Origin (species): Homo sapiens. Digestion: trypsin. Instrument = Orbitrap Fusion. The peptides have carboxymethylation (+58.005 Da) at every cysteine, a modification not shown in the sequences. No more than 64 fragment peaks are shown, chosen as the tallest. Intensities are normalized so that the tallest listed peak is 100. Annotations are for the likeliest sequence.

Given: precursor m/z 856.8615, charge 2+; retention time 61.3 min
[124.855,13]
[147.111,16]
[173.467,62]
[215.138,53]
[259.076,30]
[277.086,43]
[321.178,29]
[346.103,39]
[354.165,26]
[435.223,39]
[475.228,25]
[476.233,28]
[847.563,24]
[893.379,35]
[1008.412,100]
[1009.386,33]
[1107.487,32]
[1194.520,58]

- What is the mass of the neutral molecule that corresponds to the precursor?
  The calculation (m/z − 1.00728) × 2 returns 1711.708 Da.

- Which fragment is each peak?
  y(1) (147.111) | y(3) (321.178) | y(4) (435.223) | y(8) (893.379) | y(9) (1008.412) | y(10) (1107.487) | y(11) (1194.520) | b(3)-H2O (354.165) | a(2) (215.138) | int EM[+15.9949]-H2O (259.076) | int EM[+15.9949] (277.086)

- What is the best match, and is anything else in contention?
  EIEM[+15.9949]SVDDDDINSSK, high

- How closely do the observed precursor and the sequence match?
  m/z (calc) = 856.8620; error = -0.6 ppm.

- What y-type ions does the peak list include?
  y1, y3, y4, y8, y9, y10 and y11.

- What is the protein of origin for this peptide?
  Anillin (ANLN, Q9NQW6), residues 549 to 563.

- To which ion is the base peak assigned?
  mz=1008.412; ion=y(9); description=the last 9 residues (DDDDINSSK), charge 1+